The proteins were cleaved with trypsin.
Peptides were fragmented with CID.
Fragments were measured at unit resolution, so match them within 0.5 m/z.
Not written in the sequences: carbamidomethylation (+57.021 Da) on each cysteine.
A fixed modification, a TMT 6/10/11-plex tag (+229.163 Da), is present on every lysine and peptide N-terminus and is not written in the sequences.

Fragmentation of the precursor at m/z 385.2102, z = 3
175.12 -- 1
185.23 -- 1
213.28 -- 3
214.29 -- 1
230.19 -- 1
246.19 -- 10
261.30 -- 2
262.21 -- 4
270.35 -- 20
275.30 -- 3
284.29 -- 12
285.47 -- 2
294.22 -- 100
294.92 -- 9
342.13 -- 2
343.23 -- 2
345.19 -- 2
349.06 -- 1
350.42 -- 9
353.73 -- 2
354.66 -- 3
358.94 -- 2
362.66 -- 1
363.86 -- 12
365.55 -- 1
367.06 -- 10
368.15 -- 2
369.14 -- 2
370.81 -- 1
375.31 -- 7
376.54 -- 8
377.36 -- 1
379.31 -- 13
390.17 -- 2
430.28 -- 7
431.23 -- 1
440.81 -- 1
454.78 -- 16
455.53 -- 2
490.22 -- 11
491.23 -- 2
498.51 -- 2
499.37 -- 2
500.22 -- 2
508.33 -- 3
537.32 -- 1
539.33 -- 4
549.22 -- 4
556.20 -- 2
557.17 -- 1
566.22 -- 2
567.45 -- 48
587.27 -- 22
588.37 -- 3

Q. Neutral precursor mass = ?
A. That works out to 1152.609 Da: (m/z − 1.00728) × 3.

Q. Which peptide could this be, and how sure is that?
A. ISHPDEAR
Estimated confidence: 0.99
Lower-ranked matches: none found

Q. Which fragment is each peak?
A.
- y2 +AR, 246.19
- y3 +E, 375.31
- y5 +PD, 587.27
- y5++, 294.22
- b2 +IS, 430.28
- b3 +H, 567.45
- b3++, 284.29
- b5++ +PD, 390.17
- b6++ +E, 454.78
- y6-H2O++, 353.73
- a3, 539.33
- y4 or b7++, 490.22
- parent-H2O+++, 379.31
- b2 isotope, 431.23
- y5 isotope, 588.37

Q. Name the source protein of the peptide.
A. Polyphosphoinositide phosphatase (Fig4, Q91WF7), residues 142 to 149.

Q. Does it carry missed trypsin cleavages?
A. Zero missed sites.

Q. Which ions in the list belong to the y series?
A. y2, y3 and y5.

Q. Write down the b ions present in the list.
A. b2, b3, b5 and b6.